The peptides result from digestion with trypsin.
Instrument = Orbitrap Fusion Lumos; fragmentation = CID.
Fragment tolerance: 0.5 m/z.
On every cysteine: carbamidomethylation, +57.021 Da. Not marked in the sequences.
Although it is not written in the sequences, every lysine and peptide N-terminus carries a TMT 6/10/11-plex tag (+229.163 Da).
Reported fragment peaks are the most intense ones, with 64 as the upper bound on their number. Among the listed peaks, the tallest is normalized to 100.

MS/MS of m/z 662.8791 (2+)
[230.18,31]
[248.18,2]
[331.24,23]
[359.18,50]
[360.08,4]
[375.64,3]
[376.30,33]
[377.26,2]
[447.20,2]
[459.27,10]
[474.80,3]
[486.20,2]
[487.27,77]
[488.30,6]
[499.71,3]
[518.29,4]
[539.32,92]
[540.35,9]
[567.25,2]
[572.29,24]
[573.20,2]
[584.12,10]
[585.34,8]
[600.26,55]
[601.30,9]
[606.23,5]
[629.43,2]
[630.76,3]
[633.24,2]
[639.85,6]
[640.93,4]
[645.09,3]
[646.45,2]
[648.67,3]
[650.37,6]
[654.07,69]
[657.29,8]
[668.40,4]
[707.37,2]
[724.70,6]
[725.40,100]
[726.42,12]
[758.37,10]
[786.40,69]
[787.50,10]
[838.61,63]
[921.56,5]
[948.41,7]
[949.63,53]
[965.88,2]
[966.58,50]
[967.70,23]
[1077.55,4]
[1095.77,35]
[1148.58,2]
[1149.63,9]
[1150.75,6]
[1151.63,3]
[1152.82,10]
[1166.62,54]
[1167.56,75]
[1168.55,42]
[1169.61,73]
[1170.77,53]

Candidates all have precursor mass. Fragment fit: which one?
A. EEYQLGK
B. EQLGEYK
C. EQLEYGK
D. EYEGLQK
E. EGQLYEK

Best fit: B

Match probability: 99%
Interpreted peaks: 725.40 is y4; 539.32 is y2; 487.27 is b2; 786.40 is b5; 654.07 is precursor-18^2; 838.61 is y5; 600.26 is b3; 966.58 is y6; 359.18 is b1; 376.30 is y1; 572.29 is a3; 967.70 is y6+i; 331.24 is a1; 726.42 is y4+i; 787.50 is b5+i; 758.37 is a5; 459.27 is a2; 601.30 is b3+i; 540.35 is y2+i; 657.29 is b4; 488.30 is b2+i; 650.37 is y3-18; 921.56 is a6; 360.08 is b1+i; 668.40 is y3; 474.80 is y6-18^2; 629.43 is a4; 377.26 is y1+i; 707.37 is y4-18